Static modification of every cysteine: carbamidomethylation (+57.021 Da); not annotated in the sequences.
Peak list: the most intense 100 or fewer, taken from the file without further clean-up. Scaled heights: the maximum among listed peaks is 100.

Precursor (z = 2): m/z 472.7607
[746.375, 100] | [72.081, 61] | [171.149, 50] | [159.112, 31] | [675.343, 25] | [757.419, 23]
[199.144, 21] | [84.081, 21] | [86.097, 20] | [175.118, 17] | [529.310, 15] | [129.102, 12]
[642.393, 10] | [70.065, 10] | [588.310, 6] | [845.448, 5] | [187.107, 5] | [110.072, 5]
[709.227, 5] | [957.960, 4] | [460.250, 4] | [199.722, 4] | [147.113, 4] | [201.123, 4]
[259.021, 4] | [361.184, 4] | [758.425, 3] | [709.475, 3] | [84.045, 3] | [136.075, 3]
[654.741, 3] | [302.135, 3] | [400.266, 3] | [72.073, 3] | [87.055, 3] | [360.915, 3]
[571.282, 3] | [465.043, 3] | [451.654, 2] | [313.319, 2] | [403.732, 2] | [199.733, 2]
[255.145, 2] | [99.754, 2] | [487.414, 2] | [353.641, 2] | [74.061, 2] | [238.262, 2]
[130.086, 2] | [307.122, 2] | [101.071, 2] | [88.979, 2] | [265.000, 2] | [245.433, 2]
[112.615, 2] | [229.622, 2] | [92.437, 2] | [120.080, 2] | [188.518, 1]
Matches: {"VVASQVADR": "very strong, 99%"}
Formula: C39H69N13O14 | Precursor mass error: -2.0 ppm | Explained intensity: 55% | Backbone bonds with an ion: 7 of 8 | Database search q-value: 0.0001 | From protein: Eukaryotic translation initiation factor 3 subunit G (A0A5K4F5N0) | Organism: Schistosoma mansoni
Labelled peaks: 72.081 (imm(V)) | 84.045 (imm(Q-NH3)) | 101.071 (imm(Q)) | 171.149 (a2) | 175.118 (y1) | 199.144 (b2) | 361.184 (y3) | 460.250 (y4) | 571.282 (y5-NH3) | 588.310 (y5) | 675.343 (y6) | 746.375 (y7) | 845.448 (y8)
Likely co-fragmented peptide: SVDIEKPR, 2+, precursor 472.26. Ions: 187.107 (b2) | 302.135 (b3) | 400.266 (y3) | 529.310 (y4) | 642.393 (y5) | 757.419 (y6)

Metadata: Source organism: Schistosoma mansoni. Recorded for this sample: material: esophageal fragment of adult worm; time: adult, 45 days after mouse infection. Proteolysis: trypsin. Instrument: Q Exactive HF.